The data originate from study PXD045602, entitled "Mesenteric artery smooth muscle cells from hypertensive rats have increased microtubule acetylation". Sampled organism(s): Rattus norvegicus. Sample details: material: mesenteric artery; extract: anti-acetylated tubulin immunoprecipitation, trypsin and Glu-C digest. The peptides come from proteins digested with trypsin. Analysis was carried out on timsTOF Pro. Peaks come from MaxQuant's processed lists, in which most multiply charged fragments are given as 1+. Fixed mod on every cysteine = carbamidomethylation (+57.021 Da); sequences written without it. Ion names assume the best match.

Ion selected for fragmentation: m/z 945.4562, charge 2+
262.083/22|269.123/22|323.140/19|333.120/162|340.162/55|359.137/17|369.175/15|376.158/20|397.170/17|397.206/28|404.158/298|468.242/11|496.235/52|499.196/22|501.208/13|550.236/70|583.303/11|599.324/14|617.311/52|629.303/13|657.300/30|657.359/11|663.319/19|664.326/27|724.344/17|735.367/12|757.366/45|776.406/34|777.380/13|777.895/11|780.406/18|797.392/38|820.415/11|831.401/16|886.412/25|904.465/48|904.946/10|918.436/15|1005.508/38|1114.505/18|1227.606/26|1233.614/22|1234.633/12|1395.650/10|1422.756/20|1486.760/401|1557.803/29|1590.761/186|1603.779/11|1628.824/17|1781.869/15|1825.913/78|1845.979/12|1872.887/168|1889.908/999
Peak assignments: -
Peptide call: not identified
Precursor neutral mass: 1888.898 Da